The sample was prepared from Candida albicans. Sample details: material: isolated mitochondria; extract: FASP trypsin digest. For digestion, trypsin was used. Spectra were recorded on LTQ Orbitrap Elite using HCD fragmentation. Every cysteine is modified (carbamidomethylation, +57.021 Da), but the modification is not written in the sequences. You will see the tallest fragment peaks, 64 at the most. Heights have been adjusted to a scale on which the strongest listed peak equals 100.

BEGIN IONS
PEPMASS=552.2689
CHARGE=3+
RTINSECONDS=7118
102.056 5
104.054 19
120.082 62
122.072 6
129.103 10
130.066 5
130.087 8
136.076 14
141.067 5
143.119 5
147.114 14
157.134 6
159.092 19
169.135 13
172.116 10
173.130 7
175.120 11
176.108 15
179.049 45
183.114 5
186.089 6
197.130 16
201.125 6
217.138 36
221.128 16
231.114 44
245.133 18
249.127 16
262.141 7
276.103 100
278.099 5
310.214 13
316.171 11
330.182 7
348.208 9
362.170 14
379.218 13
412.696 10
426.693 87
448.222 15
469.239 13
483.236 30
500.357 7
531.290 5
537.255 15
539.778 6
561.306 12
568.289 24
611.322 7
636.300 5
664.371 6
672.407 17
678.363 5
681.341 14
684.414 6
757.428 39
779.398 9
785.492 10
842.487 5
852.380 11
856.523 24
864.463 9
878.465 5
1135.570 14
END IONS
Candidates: {"RGEGHWEILGIMPC": 0.99}
Modifications: only the fixed ones
Calculated monoisotopic mass: 1653.7756 Da
Precursor error: +5.6 ppm
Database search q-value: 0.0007
Organism: Candida albicans
Peptide ends: one end was not made by the enzyme
Annotation: {"276.103": "y2", "426.693": "b7²⁺", "179.049": "y1", "483.236": "b8²⁺", "568.289": "b10²⁺", "159.092": "immonium W", "104.054": "immonium M", "537.255": "b5", "1135.570": "b10", "362.170": "b6²⁺", "681.341": "b12-H2O²⁺", "852.380": "b7", "539.778": "b9²⁺", "102.056": "immonium E"}